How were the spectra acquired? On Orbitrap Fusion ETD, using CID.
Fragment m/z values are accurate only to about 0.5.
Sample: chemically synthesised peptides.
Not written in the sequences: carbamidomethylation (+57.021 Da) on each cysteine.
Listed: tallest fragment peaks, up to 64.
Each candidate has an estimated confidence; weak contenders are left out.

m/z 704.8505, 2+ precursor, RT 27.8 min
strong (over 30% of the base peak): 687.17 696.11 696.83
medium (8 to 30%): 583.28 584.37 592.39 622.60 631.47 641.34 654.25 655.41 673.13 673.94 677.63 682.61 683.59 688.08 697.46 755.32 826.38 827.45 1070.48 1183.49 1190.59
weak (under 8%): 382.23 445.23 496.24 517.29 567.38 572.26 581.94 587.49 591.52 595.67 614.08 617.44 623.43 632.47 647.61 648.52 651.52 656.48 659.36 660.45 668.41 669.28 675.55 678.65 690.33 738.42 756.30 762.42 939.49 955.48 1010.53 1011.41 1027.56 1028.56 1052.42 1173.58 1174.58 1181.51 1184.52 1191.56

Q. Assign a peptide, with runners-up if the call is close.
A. {"QVELNSEKVYAE": "99%"}

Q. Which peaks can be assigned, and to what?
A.
y3: 382.23
b5-NH3: 567.38
y5-NH3: 592.39
b11 2+: 631.47
b6-NH3: 654.25
precursor-H2O 2+: 696.11
precursor-NH3 2+: 696.83
y6: 738.42
y8: 939.49
b9-NH3: 1010.53
b9-NH3 M+1: 1011.41
b9: 1027.56
b9 M+1: 1028.56
y9: 1052.42
b10-NH3: 1173.58
b10-NH3 M+1: 1174.58
y10: 1181.51
b10: 1190.59
b10 M+1: 1191.56

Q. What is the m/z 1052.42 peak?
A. That's y9 at m/z 1052.42, in other words the last 9 residues (LNSEKVYAE), charge 1+.

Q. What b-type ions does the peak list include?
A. b9, b10 and b11.

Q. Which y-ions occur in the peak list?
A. y3, y6, y8, y9 and y10.